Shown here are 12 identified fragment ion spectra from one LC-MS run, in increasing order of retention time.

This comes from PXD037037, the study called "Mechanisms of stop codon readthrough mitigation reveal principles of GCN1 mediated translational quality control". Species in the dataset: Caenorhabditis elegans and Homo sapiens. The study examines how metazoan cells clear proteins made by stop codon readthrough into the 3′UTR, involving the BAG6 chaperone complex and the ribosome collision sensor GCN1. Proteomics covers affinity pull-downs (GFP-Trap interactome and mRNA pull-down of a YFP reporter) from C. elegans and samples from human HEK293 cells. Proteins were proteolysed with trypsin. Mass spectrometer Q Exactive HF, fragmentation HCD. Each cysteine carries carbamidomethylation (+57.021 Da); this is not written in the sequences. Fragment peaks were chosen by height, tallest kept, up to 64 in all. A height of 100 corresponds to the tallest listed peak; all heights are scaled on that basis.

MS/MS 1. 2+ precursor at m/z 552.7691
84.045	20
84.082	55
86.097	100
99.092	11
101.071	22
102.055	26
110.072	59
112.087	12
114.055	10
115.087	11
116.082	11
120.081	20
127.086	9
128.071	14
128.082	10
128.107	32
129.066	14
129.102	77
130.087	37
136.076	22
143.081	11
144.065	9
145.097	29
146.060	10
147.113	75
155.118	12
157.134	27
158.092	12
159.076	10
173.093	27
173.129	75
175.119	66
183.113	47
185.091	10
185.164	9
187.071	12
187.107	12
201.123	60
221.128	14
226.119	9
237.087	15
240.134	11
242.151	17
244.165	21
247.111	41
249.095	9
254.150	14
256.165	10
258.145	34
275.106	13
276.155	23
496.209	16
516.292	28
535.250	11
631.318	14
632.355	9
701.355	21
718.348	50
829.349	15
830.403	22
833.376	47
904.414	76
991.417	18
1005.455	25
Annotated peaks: immonium Q-NH3 at 84.045 | immonium Q at 101.071 | immonium R-NH3 at 112.087 | y1-NH3 at 158.092 | a2 at 173.129 | y1 at 175.119 | b2-H2O at 183.113 | b2 at 201.123 | a3 at 244.165 | b3-H2O at 254.150 | y4 at 516.292 | y5 at 631.318 | y6 at 718.348 | y7 at 833.376 | y8 at 904.414 | y9 at 1005.455
Leading candidate: VTADSDQNVR, confident
PTMs: none
Species: Caenorhabditis elegans

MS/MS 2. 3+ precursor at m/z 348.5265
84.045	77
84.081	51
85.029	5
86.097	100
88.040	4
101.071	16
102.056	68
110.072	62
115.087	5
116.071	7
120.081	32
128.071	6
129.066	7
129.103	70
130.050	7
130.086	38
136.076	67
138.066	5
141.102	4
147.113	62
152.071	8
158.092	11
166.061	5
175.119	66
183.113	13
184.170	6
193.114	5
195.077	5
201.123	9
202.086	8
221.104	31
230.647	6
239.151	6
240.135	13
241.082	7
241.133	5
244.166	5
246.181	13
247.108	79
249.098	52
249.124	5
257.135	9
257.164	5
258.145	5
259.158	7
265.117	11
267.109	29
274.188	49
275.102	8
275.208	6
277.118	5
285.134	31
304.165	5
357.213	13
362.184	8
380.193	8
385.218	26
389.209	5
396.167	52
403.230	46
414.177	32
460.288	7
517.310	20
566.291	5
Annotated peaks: immonium E-H2O at 84.045 | immonium K-NH3 at 84.081 | immonium L/I at 86.097 | immonium Q at 101.071 | immonium E at 102.056 | immonium H at 110.072 | immonium F at 120.081 | y1-H2O at 129.103 | y1-NH3 at 130.086 | y1 at 147.113 | y4^2 at 230.647 | y5^2 at 259.158 | y2 at 275.208 | b2 at 285.134 | b3-H2O at 396.167 | b3 at 414.177 | y4 at 460.288 | y5 at 517.310
Leading candidate: HFELGGQKK, confident
PTMs: none
Species: Caenorhabditis elegans

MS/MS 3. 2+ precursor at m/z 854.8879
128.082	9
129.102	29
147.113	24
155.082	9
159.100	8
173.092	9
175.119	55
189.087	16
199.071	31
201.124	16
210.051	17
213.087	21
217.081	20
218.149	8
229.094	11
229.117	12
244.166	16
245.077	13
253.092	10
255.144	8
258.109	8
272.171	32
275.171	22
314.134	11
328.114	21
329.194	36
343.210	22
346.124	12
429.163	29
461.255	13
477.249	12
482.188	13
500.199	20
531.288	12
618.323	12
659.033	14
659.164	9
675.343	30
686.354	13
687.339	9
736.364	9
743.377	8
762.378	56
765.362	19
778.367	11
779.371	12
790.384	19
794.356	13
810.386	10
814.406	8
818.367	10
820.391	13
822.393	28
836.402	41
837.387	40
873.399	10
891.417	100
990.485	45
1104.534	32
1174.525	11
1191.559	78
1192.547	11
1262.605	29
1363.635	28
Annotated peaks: int(TA-H2O) at 155.082 | int(TA) at 173.092 | y1 at 175.119 | a2 at 189.087 | b2-H2O at 199.071 | int(VE-CO) at 201.124 | b2 at 217.081 | int(VE) at 229.117 | y2-NH3 at 255.144 | y2 at 272.171 | b3-H2O at 328.114 | y3 at 343.210 | b3 at 346.124 | b4-H2O at 429.163 | b5-H2O at 500.199 | y5 at 531.288 | y6 at 618.323 | y7 at 675.343 | y8 at 762.378 | b8 at 818.367 | y9-H2O at 873.399 | y9 at 891.417 | y10 at 990.485 | y11 at 1104.534 | y12-NH3 at 1174.525 | y12 at 1191.559 | y13 at 1262.605 | y14 at 1363.635
Leading candidate: DTETASNVESGSSTAPR, confident
PTMs: none
Species: Caenorhabditis elegans

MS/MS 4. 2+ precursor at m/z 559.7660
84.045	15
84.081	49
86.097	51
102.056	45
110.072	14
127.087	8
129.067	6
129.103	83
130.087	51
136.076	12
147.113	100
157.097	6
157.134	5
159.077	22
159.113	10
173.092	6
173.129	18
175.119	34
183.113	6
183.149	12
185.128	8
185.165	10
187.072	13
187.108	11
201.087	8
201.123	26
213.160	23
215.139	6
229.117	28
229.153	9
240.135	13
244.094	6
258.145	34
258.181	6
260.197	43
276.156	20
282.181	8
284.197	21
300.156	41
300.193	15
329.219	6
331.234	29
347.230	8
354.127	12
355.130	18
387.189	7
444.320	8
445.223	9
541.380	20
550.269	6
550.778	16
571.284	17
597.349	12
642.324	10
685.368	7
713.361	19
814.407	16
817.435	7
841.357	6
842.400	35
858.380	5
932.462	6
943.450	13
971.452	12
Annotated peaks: immonium L/I at 86.097 | immonium H at 110.072 | immonium Y at 136.076 | a2 at 159.077 | y1 at 175.119 | b2 at 187.072 | y5 at 597.349 | y7 at 817.435 | y8 at 932.462
Leading candidate: DADGYTALHR, probable
PTMs: none
Species: Caenorhabditis elegans

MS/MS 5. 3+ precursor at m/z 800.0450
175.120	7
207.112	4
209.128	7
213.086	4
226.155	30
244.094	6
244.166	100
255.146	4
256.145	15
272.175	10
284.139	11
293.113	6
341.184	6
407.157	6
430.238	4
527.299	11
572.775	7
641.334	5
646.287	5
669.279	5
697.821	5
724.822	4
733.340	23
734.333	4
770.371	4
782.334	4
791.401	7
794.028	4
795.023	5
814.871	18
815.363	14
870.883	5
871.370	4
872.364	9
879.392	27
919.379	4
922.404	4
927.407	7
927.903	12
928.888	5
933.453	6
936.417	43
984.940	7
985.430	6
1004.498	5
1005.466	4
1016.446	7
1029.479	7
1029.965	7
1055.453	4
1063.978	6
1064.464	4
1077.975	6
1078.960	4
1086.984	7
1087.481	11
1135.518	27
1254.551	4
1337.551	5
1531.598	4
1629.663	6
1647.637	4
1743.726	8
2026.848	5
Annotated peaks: y3-NH3^2 at 207.112 | b2-NH3 at 209.128 | int(PD) at 213.086 | b2 at 226.155 | int(EN) at 244.094 | y2 at 244.166 | int(PW-CO) at 256.145 | int(PW) at 284.139 | int(YE) at 293.113 | b3 at 341.184 | int(YEN) at 407.157 | y3 at 430.238 | y4 at 527.299 | b10^2 at 572.775 | y5 at 641.334 | b12^2 at 697.821 | b13-NH3^2 at 724.822 | b13^2 at 733.340 | y6 at 770.371 | precursor-H2O^3 at 794.028 | b14^2 at 814.871 | b15-NH3^2 at 870.883 | b15^2 at 879.392 | b16-H2O^2 at 927.407 | b16-NH3^2 at 927.903 | y7 at 933.453 | b16^2 at 936.417 | b17^2 at 984.940 | y8 at 1004.498 | y17^2 at 1029.479 | b18^2 at 1077.975 | y18^2 at 1086.984 | y18^2 M+1 at 1087.481 | y19^2 at 1135.518
Leading candidate: KPDNYRPGTDSYAYENPWPK, confident
PTMs: none
Species: Caenorhabditis elegans

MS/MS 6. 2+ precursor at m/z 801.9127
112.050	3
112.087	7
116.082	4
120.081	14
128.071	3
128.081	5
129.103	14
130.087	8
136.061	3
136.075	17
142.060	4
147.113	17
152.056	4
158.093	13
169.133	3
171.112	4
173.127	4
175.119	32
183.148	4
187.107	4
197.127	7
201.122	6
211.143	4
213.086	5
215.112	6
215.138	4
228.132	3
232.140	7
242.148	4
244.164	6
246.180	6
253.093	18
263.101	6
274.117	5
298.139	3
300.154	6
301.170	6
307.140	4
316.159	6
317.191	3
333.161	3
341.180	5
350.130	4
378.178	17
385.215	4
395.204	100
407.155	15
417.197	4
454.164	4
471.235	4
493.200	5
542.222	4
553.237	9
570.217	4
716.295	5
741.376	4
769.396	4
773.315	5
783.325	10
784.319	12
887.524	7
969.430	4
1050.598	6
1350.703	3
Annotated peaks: y1-H2O at 129.103 | y1-NH3 at 130.087 | immonium Y at 136.075 | y1 at 147.113 | y2 at 246.180 | b2 at 253.093 | int(GPVS) at 341.180 | b4 at 454.164 | b5 at 553.237 | b6 at 716.295 | b7 at 773.315 | y9 at 887.524 | b9 at 969.430 | y10 at 1050.598 | y13 at 1350.703
Leading candidate: HDSNVYGPVSTSLVK, confident
PTMs: none
Species: Caenorhabditis elegans

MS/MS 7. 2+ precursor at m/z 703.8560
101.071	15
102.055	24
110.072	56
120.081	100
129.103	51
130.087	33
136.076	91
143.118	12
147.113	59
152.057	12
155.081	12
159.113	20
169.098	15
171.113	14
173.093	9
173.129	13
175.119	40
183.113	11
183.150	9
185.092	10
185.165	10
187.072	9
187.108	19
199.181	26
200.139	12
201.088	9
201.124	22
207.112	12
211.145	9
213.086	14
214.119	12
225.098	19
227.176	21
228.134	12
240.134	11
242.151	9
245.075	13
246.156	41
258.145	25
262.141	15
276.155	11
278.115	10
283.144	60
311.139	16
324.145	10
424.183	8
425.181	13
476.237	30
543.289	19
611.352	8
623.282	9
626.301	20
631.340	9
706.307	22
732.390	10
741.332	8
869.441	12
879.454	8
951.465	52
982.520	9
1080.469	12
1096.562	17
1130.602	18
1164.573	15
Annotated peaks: immonium E at 102.055 | immonium H at 110.072 | immonium F at 120.081 | y1-H2O at 129.103 | y1-NH3 at 130.087 | immonium Y at 136.076 | y1 at 147.113 | y2 at 262.141 | a2 at 283.144 | b2 at 311.139 | b3 at 425.181 | y5 at 611.352 | y7 at 869.441 | y8 at 982.520 | y9 at 1096.562
Leading candidate: FYNLEEHLVDK, confident
PTMs: none
Species: Caenorhabditis elegans

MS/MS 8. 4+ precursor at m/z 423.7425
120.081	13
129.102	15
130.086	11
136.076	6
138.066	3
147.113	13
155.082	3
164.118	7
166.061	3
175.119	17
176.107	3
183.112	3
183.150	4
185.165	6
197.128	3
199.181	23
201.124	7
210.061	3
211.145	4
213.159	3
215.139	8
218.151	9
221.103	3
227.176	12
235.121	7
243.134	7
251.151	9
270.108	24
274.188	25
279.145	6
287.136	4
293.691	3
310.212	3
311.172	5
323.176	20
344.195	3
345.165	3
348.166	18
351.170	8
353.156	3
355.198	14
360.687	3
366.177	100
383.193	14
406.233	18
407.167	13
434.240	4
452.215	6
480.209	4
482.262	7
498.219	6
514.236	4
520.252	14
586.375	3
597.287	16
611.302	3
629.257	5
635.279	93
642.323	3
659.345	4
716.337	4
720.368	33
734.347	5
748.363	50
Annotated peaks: y1 at 175.119 | a2 at 199.181 | b2 at 227.176 | y2 at 274.188 | y6-NH3 at 642.323 | y6 at 659.345
Leading candidate: LILEVSQHLGDNVVR, probable
PTMs: none
Species: Caenorhabditis elegans

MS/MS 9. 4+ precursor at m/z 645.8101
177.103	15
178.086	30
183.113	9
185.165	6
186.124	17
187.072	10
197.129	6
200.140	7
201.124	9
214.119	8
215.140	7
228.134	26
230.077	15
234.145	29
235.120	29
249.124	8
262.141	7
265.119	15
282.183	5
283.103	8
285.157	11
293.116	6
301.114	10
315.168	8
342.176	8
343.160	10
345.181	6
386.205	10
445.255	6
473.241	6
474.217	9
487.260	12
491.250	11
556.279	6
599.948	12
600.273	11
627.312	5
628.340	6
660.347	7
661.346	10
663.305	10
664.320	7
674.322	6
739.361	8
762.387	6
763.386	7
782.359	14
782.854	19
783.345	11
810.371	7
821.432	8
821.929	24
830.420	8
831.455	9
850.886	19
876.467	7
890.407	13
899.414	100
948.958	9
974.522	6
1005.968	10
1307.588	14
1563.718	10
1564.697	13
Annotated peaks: a3 at 200.140 | b3 at 228.134 | int(DGG) at 230.077 | y2 at 234.145 | int(GIN) at 285.157 | int(ADGG) at 301.114 | a4 at 315.168 | int(GGIN) at 342.176 | b4 at 343.160 | y3-H2O at 345.181 | y4-H2O at 473.241 | y4-NH3 at 474.217 | y4 at 491.250 | y15^3 at 599.948 | y11^2 at 674.322 | y13^2 at 782.359 | y13^2 M+1 at 782.854 | y7 at 810.371 | y14^2 at 850.886 | y15-H2O^2 at 890.407 | y15^2 at 899.414 | y16^2 at 948.958 | y17^2 at 1005.968 | y13 at 1563.718
Leading candidate: GVADGGINVPHSESRFFGFDQESK, probable
PTMs: none
Species: Caenorhabditis elegans

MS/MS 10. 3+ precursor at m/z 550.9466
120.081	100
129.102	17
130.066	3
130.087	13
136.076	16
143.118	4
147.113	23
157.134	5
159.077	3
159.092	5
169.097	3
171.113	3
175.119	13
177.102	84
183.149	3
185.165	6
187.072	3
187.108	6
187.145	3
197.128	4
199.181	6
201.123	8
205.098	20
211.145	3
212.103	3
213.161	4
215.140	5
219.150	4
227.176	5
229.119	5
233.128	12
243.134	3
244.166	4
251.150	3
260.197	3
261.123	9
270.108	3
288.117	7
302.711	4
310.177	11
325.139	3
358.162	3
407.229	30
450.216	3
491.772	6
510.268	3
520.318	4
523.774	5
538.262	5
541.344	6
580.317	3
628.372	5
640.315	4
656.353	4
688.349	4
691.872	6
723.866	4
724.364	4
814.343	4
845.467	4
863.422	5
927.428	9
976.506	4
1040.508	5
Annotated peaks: immonium F at 120.081 | y1-H2O at 129.102 | y1-NH3 at 130.087 | immonium Y at 136.076 | y1 at 147.113 | int(AD-CO) at 159.077 | a2 at 177.102 | int(LP-CO) at 183.149 | int(AD) at 187.072 | int(TL-CO) at 187.145 | int(TL-H2O) at 197.128 | int(LL-CO) at 199.181 | b2 at 205.098 | int(LP) at 211.145 | int(TL) at 215.140 | int(LL) at 227.176 | int(PY-CO) at 233.128 | int(EL) at 243.134 | int(LH) at 251.150 | int(PY) at 261.123 | int(ADT-H2O) at 270.108 | int(ADT) at 288.117 | y2 at 310.177 | y3 at 407.229 | y8-CH4SO^2 at 491.772 | y4 at 520.318 | y8^2 at 523.774 | y9^2 at 580.317 | y11-CH4SO^2 at 656.353 | y11^2 at 688.349 | y12-CH4SO^2 at 691.872 | y12^2 at 723.866 | y12^2 M+1 at 724.364
Leading candidate: GFADTLHM[+15.9949]ELLPYK, confident
PTMs: oxidation on M8
Species: Caenorhabditis elegans

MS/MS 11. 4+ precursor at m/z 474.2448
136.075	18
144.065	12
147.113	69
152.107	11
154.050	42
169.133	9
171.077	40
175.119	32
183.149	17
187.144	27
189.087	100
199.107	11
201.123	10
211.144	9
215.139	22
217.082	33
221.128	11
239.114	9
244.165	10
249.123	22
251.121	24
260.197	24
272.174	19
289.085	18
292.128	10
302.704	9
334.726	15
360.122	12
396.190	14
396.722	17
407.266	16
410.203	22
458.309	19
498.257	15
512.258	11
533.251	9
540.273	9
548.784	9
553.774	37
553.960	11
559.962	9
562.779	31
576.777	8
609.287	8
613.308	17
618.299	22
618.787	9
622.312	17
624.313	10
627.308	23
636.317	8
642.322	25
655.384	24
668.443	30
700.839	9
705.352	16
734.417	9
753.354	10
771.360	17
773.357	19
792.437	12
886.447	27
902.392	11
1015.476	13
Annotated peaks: y1 at 147.113 | a2 at 189.087 | b2 at 217.082 | y2 at 260.197 | int(TFF) at 396.190 | y6^2 at 396.722 | y3 at 407.266 | int(HTFF) at 533.251 | y13^3 at 559.962 | y5 at 655.384 | y6 at 792.437
Leading candidate: SEEQRLDMLHTFFLK, probable
PTMs: none
Species: Caenorhabditis elegans

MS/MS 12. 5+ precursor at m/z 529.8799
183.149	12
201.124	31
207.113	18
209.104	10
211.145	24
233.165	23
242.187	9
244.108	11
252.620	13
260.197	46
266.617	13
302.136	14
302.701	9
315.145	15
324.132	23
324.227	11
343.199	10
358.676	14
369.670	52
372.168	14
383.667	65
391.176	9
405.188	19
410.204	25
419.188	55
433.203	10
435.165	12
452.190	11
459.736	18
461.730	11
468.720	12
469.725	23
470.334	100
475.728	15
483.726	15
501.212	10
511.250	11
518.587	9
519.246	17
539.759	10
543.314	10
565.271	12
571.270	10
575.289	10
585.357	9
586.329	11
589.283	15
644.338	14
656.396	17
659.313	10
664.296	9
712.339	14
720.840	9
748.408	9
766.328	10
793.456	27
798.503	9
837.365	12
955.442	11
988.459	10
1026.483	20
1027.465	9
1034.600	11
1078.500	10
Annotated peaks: b2 at 201.124 | y2-H2O at 242.187 | y2 at 260.197 | int(AGW) at 315.145 | int(HAD) at 324.132 | int(PLL) at 324.227 | int(AYH) at 372.168 | int(GWF) at 391.176 | int(QHAD) at 452.190 | y4 at 470.334 | b9^2 at 483.726 | int(AYHE) at 501.212 | b10^2 at 519.246 | y5 at 585.357 | y6 at 656.396 | y13^2 at 748.408 | y7 at 793.456 | y9 at 1034.600
Leading candidate: TVAYHEAGHAIAGWFLQHADPLLK, probable
PTMs: none
Species: Caenorhabditis elegans